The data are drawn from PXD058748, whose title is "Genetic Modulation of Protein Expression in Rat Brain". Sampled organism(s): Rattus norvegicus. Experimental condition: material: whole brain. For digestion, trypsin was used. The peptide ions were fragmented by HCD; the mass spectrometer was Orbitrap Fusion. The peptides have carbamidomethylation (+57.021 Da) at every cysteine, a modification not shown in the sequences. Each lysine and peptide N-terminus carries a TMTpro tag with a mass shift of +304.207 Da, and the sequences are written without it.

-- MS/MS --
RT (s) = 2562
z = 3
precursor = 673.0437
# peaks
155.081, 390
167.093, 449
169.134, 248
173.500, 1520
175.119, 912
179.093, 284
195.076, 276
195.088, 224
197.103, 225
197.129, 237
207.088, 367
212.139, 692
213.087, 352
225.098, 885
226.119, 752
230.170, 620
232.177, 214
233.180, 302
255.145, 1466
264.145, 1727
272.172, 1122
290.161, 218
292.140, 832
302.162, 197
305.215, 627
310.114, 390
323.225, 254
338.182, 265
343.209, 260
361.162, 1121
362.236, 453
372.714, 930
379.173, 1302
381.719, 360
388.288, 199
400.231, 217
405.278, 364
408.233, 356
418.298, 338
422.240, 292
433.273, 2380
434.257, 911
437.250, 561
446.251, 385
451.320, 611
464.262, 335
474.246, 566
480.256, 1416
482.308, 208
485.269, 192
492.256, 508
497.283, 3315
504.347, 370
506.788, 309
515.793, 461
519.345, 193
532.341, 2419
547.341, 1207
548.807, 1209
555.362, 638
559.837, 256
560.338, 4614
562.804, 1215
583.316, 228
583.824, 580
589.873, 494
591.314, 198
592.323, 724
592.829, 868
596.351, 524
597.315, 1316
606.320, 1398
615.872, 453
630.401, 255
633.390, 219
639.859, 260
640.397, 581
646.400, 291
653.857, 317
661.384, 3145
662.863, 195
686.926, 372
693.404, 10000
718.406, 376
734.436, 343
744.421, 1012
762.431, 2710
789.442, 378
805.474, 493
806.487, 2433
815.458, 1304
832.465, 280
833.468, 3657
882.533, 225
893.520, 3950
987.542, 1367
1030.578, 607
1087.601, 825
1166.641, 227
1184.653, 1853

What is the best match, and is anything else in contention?
GAVETAPGHSLPVPGAPR
Assignment confidence: 0.99

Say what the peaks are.
693.404 = y7+; 893.520 = y9+; 833.468 = b6+; 497.283 = y5+; 661.384 = b4+; 762.431 = b5+; 806.487 = y8+; 532.341 = b3+; 433.273 = b2+; 1184.653 = y12+; 255.145 = y2-NH3+; 480.256 = y5-NH3+; 606.320 = b10++; 987.542 = b8+; 597.315 = b10-H2O++; 815.458 = b6-H2O+; 379.173 = int PGHS; 562.804 = b9++; 272.172 = y2+; 744.421 = b5-H2O+; 175.119 = y1+; 225.098 = int HS; 592.829 = y12++; 292.140 = int PGH; 1087.601 = y11+; 226.119 = int APG; 305.215 = intact tag; 1030.578 = y10+; 583.824 = y12-H2O++; 596.351 = y6+; 492.256 = int PGHSL; 805.474 = a6+; 515.793 = y10++; 362.236 = b1+; 167.093 = int GH-CO; 155.081 = int PG; 504.347 = a3+; 207.088 = int HS-H2O; 405.278 = a2+; 734.436 = a5+; 653.857 = b11-H2O++; 506.788 = y10-H2O++; 422.240 = int PVPGA; 338.182 = int HSL; 343.209 = y3+; 169.134 = int PV-CO; 197.129 = int PV; 1166.641 = y12-H2O+; 197.103 = int HS-CO; 195.088 = int GH; 633.390 = a4+; 400.231 = y4+; 662.863 = b11++

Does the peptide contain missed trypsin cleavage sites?
Missed cleavages: none.

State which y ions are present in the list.
y1, y2, y3, y4, y5, y6, y7, y8, y9, y10, y11 and y12.

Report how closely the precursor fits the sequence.
Error +0.8 ppm vs. calculated m/z 673.0432.

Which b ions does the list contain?
b1, b2, b3, b4, b5, b6, b8, b9, b10 and b11.